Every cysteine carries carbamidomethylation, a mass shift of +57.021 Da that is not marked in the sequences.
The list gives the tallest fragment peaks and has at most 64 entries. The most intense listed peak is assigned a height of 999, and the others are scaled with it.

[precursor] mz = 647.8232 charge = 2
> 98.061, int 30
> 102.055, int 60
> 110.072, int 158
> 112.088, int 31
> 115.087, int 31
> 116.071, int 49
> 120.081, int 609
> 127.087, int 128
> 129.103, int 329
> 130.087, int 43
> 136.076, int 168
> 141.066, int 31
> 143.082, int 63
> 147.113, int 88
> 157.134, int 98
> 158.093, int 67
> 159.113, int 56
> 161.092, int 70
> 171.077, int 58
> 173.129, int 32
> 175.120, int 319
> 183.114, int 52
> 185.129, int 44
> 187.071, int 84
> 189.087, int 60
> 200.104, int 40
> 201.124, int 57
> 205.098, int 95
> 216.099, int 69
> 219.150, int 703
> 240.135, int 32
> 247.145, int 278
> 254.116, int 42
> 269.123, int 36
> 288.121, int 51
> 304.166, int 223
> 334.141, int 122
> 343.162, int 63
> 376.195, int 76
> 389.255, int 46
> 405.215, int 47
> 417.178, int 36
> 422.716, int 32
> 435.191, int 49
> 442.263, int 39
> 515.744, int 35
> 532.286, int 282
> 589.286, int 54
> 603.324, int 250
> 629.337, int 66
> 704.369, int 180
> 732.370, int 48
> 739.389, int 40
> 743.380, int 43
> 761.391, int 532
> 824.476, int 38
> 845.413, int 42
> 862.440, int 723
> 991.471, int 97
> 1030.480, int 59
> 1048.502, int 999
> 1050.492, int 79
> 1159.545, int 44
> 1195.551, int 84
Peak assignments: 175.120 (y1 +R), 376.195 (y3 +NS), 532.286 (y5 +GV), 603.324 (y6 +A), 704.369 (y7 +T), 761.391 (y8 +G), 862.440 (y9 +T), 991.471 (y10 +E), 1048.502 (y11 +G), 247.145 (b2 +VF), 304.166 (b3 +G), 158.093 (y1-NH3), 743.380 (y8-H2O), 845.413 (y9-NH3), 422.716 (y9-H2O++), 515.744 (y11-H2O++), 589.286 (y12-H2O++), 219.150 (a2), 187.071 (int(GE)), 205.098 (int(FG)), 288.121 (int(GET)), 334.141 (int(FGE)), 435.191 (int(FGET)), 102.055 (E immonium), 112.088 (R-NH3 immonium), 120.081 (F immonium)
Hits:
  VFGETGTAGVNSR 99%
Modifications: none
Chemical formula: C54H87N17O20
Cleavages seen: 9 of 12
Neutral mass: 1293.632 Da
Residues the ladder does not order: V1-F2, G9-V10, N11-S12

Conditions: Sample origin: Enterobacter cloacae. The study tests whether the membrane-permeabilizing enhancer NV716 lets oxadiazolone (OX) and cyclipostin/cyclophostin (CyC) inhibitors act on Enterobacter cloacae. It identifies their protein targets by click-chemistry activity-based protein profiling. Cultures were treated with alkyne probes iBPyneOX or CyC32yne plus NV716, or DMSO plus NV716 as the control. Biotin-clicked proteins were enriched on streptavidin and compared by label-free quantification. Experimental condition: strain: ATCC 23355; material: cell lysate; extract: streptavidin enrichment of click-labelled proteins. Cleavage enzyme: trypsin. What were the spectra measured on? Q Exactive Plus. Where isotope peaks gave a fragment's charge, it was converted to its singly charged m/z.